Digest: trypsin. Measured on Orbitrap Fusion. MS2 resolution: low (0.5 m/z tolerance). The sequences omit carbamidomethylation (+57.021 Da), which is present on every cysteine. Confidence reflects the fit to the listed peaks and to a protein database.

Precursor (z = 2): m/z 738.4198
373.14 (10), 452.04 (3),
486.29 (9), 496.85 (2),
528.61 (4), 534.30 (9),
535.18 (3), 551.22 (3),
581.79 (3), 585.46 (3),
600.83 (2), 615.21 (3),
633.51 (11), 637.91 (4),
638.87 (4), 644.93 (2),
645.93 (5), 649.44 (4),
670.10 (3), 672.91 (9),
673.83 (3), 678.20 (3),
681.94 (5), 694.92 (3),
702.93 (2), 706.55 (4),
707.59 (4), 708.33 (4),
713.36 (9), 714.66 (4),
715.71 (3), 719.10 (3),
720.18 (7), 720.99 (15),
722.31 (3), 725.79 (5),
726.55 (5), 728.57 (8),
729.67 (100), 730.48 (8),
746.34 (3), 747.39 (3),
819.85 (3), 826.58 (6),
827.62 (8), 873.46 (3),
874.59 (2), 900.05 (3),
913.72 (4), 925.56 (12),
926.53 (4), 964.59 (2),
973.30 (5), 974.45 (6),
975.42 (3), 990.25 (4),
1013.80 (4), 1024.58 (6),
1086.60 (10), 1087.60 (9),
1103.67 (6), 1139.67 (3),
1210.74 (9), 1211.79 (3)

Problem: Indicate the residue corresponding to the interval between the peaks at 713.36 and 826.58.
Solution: The gap equals 113.22 and corresponds to leucine or isoleucine (L/I), which has a residue mass of 113.08.

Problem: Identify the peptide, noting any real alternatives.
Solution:
1. QHADVVIQVLPTR, very strong, 99%

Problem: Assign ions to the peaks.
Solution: precursor-18^2 729.67 | y(8) 925.56 | b(10)-17 1086.60 | y(3) 373.14 | b(5)-17 534.30 | y(6) 713.36 | y(4) 486.29 | y(11) 1210.74 | b(10) 1103.67 | y(7) 826.58 | y(9) 1024.58 | y(8) 13C 926.53 | y(11) 13C 1211.79 | b(5) 551.22 | y(5) 585.46 | b(8)-18 873.46 | b(4) 452.04 | y(10) 1139.67 | b(5)-17 13C 535.18 | b(7)-17 746.34

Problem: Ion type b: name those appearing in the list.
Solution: b4, b5 and b10.